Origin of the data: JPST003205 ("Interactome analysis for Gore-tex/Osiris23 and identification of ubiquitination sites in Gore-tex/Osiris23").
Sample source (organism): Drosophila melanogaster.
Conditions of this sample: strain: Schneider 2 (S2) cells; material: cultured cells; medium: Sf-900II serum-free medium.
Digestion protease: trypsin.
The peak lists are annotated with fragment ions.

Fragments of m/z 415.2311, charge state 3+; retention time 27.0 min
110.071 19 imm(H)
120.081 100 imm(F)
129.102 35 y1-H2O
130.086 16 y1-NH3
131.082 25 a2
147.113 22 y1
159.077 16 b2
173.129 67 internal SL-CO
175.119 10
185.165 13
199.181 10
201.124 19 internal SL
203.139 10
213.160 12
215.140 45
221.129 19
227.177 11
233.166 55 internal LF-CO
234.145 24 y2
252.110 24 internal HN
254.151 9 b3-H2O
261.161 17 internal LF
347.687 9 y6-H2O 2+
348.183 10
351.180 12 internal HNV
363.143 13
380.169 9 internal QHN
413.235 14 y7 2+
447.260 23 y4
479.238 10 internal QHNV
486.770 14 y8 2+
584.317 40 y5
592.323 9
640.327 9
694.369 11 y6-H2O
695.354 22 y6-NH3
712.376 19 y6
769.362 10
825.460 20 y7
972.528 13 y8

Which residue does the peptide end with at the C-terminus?
Lysine, i.e. K.

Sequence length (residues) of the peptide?
A total of 11 residues.

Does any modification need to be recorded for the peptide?
Nope.

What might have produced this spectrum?
ASLFLQHNVSK
Reliability: very high
Also possible: none close